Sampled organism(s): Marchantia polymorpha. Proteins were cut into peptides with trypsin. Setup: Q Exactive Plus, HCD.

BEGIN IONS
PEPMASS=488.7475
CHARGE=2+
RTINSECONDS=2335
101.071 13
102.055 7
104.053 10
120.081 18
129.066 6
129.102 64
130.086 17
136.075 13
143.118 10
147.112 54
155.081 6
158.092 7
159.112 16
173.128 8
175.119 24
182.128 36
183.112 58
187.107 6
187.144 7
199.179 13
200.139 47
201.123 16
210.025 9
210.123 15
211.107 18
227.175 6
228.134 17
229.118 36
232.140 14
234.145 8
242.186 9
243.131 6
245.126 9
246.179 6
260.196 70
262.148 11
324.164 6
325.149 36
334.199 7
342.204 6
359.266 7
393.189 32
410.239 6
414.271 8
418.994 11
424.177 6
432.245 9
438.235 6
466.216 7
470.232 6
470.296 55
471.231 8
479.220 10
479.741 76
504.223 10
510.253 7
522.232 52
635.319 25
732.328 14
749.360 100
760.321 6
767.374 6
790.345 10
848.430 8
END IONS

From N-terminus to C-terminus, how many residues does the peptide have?
Its length is 8 residues.

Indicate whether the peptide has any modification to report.
The answer is no.

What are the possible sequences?
QVNLEMSR 99%

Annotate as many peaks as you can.
mz,ion
175.119,y1
262.148,y2
393.189,y3
522.232,y4
635.319,y5
749.360,y6
848.430,y7
228.134,b2
158.092,y1-17
245.126,y2-17
504.223,y4-18
732.328,y6-17
210.123,b2-18
211.107,b2-17
324.164,b3-18
325.149,b3-17
438.235,b4-17
101.071,a1
200.139,a2
479.741,precursor-18(2+)
243.131,LE internal
102.055,immonium E
104.053,immonium M